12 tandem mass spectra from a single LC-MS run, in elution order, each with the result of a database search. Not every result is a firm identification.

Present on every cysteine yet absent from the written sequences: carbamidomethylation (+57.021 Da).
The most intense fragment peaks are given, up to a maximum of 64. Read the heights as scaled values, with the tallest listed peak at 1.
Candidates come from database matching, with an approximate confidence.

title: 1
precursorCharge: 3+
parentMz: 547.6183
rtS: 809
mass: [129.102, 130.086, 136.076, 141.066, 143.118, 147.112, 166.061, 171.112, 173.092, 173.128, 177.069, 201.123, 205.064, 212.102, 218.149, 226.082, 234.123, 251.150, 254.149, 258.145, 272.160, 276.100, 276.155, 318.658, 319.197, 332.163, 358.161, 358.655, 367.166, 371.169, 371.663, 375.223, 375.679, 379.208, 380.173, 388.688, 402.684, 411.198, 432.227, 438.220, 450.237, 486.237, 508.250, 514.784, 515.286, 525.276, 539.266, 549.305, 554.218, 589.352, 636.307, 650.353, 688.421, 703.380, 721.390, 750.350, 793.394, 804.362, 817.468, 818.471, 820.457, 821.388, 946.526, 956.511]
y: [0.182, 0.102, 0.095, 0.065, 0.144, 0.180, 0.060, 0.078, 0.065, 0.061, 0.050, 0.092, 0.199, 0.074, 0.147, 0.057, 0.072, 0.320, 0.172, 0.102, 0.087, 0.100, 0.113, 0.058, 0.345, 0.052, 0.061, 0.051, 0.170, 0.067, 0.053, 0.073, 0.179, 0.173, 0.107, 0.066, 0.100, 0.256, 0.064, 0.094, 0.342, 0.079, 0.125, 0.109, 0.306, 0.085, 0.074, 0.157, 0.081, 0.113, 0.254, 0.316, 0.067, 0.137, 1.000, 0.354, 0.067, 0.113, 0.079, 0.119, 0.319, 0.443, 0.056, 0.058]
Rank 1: QMVYVEAIIQSMTK (25%)
Measured neutral mass: 1639.833 Da
Fragment matches: {"129.102": "y1-H2O+", "130.086": "y1-NH3+", "136.076": "Y immonium", "147.112": "y1+", "379.208": "y3+", "750.350": "b6+", "793.394": "a7+", "804.362": "b7-NH3+", "820.457": "y7+", "821.388": "b7+"}

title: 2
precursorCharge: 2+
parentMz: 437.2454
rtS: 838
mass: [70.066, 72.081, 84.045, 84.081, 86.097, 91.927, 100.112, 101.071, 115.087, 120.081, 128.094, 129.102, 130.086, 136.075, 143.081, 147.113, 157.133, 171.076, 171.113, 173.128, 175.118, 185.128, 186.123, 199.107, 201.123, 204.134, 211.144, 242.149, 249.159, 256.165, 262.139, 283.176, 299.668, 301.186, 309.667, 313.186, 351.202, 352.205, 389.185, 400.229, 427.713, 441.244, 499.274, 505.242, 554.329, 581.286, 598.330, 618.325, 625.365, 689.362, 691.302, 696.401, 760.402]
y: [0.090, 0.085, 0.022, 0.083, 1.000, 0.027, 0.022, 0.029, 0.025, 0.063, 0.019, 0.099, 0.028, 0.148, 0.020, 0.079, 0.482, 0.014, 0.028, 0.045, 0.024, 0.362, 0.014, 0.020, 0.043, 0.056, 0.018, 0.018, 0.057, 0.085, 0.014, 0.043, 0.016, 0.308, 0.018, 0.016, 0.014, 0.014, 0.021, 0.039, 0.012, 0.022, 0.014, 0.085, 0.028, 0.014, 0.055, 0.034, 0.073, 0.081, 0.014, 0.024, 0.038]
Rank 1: LAAERGEK (35%)
Measured neutral mass: 872.476 Da
Fragment matches: {"84.045": "E-H2O immonium", "84.081": "K-NH3 immonium", "86.097": "L/I immonium", "115.087": "internal-AA-CO", "129.102": "y1-H2O+", "130.086": "y1-NH3+", "143.081": "internal-AA", "147.113": "y1+", "157.133": "a2+", "185.128": "b2+", "256.165": "b3+", "299.668": "b6++", "309.667": "y5++", "598.330": "b6+", "618.325": "y5+", "689.362": "y6+", "760.402": "y7+"}

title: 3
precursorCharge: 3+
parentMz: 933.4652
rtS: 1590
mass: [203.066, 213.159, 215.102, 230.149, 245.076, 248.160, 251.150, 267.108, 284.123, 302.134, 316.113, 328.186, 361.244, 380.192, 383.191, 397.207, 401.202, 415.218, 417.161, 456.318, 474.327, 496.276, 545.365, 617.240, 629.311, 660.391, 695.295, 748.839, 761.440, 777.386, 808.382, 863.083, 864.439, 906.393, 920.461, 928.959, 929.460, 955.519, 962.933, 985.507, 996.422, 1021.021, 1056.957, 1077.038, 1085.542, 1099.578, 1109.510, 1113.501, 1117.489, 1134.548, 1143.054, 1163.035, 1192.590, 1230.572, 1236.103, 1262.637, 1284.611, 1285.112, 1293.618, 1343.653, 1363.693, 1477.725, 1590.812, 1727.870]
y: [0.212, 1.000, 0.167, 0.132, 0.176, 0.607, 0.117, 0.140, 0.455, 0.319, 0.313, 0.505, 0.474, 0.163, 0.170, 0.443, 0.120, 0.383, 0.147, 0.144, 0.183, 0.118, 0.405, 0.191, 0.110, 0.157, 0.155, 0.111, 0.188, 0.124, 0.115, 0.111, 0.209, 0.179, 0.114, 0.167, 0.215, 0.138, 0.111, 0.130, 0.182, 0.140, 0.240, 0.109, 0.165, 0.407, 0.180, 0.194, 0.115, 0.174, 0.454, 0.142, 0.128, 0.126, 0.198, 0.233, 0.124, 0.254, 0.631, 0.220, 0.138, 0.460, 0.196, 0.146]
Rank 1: unidentified
Measured neutral mass: 2797.374 Da

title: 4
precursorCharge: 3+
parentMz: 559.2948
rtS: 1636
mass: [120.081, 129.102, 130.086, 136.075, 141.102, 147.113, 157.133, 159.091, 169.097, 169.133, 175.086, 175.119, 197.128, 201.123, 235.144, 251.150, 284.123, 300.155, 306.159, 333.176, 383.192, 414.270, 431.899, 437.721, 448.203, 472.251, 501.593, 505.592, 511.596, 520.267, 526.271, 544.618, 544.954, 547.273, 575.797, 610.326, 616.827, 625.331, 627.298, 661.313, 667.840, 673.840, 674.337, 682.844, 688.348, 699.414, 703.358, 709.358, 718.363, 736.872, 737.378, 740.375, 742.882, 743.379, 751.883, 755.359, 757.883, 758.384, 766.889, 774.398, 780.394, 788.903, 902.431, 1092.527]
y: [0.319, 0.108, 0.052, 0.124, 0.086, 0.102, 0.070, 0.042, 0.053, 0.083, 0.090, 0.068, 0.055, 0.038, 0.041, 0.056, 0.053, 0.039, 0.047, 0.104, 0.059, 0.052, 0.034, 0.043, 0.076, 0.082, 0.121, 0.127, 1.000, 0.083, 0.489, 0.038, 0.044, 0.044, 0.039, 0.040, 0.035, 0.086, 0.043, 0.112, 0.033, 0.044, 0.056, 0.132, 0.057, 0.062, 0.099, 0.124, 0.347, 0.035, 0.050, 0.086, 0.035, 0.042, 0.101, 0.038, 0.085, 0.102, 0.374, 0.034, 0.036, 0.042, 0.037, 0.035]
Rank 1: unidentified
Measured neutral mass: 1674.863 Da
Seems to contain ions of: FWLHNGFINVDGEK (3+, m/z 559.28): y1+ 147.113, y3+ 333.176, y4+ 448.203, y5+ 547.273, y6+ 661.313, b6+ 755.359, y7+ 774.398, b7+ 902.431, y10+ 1092.527

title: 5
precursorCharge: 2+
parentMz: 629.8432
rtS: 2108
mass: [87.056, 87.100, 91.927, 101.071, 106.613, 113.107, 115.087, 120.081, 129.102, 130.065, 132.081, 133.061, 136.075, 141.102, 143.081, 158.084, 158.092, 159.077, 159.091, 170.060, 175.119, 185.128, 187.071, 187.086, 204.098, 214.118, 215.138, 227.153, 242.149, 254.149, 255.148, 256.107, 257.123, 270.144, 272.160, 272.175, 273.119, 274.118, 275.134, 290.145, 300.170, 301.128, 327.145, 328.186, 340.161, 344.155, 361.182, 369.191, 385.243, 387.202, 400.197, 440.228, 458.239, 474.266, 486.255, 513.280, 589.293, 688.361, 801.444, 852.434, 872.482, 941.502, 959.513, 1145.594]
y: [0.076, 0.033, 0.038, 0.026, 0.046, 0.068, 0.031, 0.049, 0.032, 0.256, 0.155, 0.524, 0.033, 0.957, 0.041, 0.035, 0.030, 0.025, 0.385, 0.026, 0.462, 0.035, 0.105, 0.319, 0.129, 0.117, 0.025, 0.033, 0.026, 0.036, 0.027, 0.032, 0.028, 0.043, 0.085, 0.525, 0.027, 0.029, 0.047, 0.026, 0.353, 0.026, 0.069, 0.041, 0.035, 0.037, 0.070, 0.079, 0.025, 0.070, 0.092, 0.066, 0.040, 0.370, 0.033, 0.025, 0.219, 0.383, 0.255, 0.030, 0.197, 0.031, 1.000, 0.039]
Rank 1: WILEDKLADR (15%); WILEDKLDAR (15%)
Measured neutral mass: 1257.672 Da
Fragment matches, taking the likeliest candidate: {"158.092": "y1-NH3+", "159.091": "W immonium", "175.119": "y1+", "272.175": "a2+", "273.119": "y2-NH3+", "290.145": "y2+", "300.170": "b2+", "344.155": "y3-NH3+", "361.182": "y3+", "474.266": "y4+", "486.255": "internal-LEDK", "941.502": "y8-H2O+", "959.513": "y8+"}

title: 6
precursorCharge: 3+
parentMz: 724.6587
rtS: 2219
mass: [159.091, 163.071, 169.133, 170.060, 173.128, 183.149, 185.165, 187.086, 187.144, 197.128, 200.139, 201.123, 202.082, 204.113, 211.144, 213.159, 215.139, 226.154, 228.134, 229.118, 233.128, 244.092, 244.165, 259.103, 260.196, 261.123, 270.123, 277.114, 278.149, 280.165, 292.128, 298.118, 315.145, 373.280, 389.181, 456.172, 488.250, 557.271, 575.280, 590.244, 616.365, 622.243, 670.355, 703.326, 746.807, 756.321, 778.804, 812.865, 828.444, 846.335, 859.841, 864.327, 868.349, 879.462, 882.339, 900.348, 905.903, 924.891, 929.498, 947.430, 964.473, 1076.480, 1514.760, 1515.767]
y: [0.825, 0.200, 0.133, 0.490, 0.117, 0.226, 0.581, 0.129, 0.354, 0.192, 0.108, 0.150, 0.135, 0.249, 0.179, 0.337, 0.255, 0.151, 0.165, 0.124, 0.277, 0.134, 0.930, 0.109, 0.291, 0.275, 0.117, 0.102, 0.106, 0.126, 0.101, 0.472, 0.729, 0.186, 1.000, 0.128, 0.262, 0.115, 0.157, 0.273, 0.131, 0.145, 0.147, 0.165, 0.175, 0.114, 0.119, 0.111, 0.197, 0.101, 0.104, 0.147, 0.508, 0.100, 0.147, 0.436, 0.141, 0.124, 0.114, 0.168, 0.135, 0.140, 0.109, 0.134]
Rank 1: no confident match
Measured neutral mass: 2170.954 Da

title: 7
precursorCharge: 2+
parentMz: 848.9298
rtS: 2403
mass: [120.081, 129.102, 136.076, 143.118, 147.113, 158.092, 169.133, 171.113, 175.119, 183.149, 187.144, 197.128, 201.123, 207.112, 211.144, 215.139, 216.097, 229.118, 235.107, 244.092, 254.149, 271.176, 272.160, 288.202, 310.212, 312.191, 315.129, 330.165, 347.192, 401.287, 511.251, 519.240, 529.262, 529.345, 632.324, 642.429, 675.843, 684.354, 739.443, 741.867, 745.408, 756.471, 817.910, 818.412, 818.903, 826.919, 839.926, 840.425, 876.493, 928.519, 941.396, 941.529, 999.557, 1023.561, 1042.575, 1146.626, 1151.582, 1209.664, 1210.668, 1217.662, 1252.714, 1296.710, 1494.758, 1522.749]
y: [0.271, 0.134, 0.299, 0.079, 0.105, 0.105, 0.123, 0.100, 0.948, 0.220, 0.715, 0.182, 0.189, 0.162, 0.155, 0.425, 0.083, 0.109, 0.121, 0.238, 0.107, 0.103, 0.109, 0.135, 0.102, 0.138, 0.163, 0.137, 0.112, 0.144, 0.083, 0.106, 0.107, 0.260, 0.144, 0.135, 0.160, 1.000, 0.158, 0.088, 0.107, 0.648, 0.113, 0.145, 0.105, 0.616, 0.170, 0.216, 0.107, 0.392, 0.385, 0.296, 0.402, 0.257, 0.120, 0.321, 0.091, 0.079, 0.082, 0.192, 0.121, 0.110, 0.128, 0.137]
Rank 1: not identified
Measured neutral mass: 1695.845 Da

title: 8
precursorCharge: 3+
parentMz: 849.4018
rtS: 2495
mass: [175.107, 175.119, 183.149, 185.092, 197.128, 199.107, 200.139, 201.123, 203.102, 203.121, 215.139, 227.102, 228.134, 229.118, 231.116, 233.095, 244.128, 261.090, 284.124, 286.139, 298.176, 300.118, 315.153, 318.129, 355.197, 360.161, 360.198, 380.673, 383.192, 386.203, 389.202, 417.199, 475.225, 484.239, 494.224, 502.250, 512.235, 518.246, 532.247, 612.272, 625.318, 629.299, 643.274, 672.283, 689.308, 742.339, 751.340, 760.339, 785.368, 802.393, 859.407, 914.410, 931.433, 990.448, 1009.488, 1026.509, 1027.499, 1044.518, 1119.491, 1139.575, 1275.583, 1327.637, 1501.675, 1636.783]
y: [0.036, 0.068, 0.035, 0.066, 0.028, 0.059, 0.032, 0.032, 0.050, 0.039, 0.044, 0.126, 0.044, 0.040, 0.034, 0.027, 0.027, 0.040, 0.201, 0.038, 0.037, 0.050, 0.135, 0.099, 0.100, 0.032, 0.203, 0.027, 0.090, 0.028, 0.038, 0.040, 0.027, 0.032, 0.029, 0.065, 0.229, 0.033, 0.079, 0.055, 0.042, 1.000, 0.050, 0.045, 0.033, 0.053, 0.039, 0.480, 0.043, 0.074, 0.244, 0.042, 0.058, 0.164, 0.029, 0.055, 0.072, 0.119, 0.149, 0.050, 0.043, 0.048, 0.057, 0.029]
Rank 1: no reliable match
Measured neutral mass: 2545.184 Da

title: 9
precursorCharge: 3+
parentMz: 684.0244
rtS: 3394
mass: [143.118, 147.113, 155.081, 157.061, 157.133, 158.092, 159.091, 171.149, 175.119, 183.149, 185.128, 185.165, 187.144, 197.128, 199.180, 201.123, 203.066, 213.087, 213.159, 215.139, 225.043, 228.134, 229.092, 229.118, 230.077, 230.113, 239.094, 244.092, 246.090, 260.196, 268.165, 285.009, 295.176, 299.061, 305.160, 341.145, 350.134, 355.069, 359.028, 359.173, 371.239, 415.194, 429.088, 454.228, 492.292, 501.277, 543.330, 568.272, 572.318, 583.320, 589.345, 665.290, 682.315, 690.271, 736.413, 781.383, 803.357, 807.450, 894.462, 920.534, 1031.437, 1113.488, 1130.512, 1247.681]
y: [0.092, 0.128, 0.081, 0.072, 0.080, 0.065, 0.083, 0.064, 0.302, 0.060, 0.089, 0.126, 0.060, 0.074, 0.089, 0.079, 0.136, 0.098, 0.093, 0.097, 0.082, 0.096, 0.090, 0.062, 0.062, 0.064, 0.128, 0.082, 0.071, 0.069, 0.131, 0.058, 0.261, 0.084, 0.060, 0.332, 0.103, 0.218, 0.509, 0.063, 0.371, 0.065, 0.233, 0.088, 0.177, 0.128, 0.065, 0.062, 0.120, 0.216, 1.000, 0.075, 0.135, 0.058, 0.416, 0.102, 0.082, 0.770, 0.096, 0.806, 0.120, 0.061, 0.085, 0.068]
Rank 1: unassigned
Measured neutral mass: 2049.051 Da

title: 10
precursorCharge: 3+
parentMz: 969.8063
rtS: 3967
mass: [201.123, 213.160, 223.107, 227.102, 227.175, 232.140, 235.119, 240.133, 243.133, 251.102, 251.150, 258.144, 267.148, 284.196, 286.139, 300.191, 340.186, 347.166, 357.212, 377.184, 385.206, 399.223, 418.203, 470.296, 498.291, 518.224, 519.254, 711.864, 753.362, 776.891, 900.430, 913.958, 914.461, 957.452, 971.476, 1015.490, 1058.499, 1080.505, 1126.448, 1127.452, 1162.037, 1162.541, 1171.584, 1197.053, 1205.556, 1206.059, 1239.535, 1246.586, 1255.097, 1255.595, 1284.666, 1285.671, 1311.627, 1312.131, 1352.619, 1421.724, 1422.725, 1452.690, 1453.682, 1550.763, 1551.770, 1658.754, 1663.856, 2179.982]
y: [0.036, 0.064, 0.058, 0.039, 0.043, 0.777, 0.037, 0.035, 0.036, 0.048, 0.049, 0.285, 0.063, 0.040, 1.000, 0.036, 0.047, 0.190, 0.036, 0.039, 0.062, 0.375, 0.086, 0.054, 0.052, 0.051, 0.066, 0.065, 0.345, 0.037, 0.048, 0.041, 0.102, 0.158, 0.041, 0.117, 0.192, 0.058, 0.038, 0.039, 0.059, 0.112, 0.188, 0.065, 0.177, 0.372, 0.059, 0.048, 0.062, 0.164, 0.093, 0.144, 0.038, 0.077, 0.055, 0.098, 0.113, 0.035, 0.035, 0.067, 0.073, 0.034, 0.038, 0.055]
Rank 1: unidentified
Measured neutral mass: 2906.397 Da

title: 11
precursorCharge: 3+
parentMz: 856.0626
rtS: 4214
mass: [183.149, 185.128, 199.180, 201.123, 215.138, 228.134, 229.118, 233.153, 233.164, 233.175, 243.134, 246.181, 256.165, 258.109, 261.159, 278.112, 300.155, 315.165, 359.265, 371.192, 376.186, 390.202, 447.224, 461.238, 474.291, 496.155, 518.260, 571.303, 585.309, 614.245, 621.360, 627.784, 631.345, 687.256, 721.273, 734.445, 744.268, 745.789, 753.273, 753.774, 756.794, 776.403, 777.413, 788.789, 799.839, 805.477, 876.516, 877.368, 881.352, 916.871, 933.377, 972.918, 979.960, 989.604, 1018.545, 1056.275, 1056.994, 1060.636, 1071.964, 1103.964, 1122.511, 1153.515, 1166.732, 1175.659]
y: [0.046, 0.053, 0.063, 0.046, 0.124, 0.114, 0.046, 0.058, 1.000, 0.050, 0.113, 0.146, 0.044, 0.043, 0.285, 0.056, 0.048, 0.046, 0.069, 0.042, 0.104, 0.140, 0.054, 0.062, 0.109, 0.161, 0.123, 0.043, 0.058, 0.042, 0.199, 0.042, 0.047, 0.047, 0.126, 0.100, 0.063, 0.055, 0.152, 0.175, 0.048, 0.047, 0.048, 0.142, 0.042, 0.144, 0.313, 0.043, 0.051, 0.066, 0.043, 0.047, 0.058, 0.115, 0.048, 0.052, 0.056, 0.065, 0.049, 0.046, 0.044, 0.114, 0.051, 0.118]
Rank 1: not identified
Measured neutral mass: 2565.166 Da

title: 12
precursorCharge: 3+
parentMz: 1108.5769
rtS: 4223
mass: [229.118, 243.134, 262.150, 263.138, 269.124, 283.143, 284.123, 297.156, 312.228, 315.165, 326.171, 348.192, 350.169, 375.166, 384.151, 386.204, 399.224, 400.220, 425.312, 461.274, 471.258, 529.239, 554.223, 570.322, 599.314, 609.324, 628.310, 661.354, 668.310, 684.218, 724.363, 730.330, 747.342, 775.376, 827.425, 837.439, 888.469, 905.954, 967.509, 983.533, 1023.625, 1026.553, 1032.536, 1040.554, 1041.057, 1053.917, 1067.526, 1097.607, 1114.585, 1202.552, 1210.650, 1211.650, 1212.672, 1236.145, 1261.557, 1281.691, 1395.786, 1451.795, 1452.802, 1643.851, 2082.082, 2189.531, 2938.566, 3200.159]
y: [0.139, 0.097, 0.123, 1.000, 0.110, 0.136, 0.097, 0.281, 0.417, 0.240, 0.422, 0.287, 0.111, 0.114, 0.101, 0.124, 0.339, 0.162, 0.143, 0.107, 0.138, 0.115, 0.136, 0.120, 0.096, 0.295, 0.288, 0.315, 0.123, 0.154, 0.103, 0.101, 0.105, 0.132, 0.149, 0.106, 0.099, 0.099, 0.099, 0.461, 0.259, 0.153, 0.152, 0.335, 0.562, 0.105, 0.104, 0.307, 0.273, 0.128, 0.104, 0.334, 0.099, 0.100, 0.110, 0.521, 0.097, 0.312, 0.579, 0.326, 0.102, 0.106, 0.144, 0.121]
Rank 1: unknown
Measured neutral mass: 3322.709 Da

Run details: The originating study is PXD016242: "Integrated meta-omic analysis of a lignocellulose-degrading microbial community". Sample details: organism: SEM1b microbial consortium (Ruminiclostridium thermocellum, Coprothermobacter proteolyticus, Methanothermobacter thermautotrophicus and others); material: cells from culture; medium: spruce cellulose medium; time: 18 h. Proteolytic enzyme: trypsin. Fragmentation was carried out by HCD, with Q Exactive as the instrument.